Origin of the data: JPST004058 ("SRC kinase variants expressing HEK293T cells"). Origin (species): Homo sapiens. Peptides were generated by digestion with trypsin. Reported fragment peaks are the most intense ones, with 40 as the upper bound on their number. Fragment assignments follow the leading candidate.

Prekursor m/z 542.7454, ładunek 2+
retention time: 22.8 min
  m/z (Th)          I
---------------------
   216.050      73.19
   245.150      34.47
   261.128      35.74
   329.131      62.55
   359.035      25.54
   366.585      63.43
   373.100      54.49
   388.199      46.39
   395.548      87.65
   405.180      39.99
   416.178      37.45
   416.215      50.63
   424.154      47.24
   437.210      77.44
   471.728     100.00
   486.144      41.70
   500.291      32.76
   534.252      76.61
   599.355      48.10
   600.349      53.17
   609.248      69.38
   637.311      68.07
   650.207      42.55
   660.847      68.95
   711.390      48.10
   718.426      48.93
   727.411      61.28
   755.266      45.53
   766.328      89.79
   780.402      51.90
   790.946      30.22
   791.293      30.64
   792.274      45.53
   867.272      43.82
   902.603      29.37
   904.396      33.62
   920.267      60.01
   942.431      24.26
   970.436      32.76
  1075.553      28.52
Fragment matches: {"727.411": "y_6", "599.355": "y_5", "486.144": "b_3", "500.291": "y_4", "970.436": "y_7"}
Candidate sequences: {"NY(ph)QVLPDR": "90%"}
Modified residues: phosphorylation on Y2; Molecular formula: C44H70N13O17P; Monoisotopic mass: 1083.4750 Da; Precursor mass error: +1.1 ppm; Matched intensity: 11%; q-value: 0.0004; Protein match: tRNA (adenine(58)-N(1))-methyltransferase non-catalytic subunit TRM6 (TRMT6, Q9UJA5); Protein positions: 432-439; Organism: Homo sapiens; Measured neutral mass: 1083.476 Da; Order not shown by the fragments: L5-R8